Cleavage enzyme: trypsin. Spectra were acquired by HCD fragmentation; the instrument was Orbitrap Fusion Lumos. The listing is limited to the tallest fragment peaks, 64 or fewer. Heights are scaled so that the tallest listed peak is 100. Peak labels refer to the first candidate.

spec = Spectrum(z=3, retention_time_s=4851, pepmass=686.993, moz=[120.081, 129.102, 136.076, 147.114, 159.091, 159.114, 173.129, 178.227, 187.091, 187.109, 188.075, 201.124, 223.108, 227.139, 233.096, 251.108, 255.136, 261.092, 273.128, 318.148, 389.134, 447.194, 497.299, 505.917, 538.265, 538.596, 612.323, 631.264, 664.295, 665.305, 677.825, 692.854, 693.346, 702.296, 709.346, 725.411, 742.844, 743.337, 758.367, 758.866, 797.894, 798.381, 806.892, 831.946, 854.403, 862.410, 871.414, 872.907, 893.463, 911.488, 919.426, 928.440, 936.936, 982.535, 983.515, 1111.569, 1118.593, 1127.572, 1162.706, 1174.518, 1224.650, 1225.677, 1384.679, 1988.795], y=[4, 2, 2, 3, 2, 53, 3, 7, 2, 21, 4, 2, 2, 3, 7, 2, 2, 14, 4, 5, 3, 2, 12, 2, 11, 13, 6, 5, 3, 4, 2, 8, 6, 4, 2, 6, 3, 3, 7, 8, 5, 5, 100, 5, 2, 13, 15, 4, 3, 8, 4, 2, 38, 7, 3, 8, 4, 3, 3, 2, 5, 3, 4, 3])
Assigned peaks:
129.10: y1-H2O
147.11: y1
159.09: immonium W
159.11: a2
187.11: b2
233.10: int ME-CO
261.09: int ME
318.15: b3
389.13: int PMC(+57.02)
447.19: b4
497.30: y4
612.32: y5
631.26: int PMC(+57.02)LE
692.85: y11^2
702.30: int PMC(+57.02)LEA
725.41: y6
758.37: y12^2
758.87: y12^2+i
797.89: y13-H2O^2
798.38: y13-NH3^2
806.89: y13^2
862.41: y14-H2O^2
871.41: y14^2
893.46: y7-H2O
911.49: y7
936.94: y15^2
982.54: y8
1111.57: y9
1224.65: y10
1384.68: y11
Rank 1: SVMEPMC(+57.02)LEAWLDGHRK [confident]
Molecular formula: C88H139N25O26S3 | Explained intensity: 76% | Bonds covered: 13 of 16